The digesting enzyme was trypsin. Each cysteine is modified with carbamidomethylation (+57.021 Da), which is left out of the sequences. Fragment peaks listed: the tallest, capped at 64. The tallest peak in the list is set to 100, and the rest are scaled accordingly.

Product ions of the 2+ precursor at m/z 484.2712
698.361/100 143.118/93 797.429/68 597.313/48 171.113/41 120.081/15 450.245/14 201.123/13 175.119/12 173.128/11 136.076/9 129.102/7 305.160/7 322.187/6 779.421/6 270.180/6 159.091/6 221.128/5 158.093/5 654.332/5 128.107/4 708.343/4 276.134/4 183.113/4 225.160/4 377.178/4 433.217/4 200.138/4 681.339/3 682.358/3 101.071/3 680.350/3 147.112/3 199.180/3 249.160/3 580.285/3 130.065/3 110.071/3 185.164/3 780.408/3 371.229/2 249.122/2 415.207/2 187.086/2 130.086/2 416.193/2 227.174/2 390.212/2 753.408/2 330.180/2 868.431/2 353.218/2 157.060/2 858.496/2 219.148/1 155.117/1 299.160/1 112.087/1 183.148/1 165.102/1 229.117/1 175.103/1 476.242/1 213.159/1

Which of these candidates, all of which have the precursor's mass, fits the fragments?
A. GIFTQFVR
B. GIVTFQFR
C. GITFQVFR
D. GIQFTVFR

Answer B: GIVTFQFR. Ion types: b and y; matched: 3 for A, 10 for B, 4 for C and 4 for D.

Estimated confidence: very high
Peaks accounted for:
ion	m/z
imm Q	101.071
imm R-NH3	112.087
imm F	120.081
a2	143.118
y1-NH3	158.093
b2	171.113
VT-CO internal	173.128
y1	175.119
VT-H2O internal	183.113
IV-CO internal	185.164
VT internal	201.123
IV internal	213.159
TF-CO internal	221.128
TF internal	249.122
b3	270.180
FQ internal	276.134
y4++	299.160
y2-NH3	305.160
y2	322.187
b4-H2O	353.218
b4	371.229
TFQ internal	377.178
y6-H2O++	390.212
y3-NH3	433.217
y3	450.245
y4-NH3	580.285
y4	597.313
y5-H2O	680.350
y5-NH3	681.339
y5	698.361
y6-H2O	779.421
y6-NH3	780.408
y6	797.429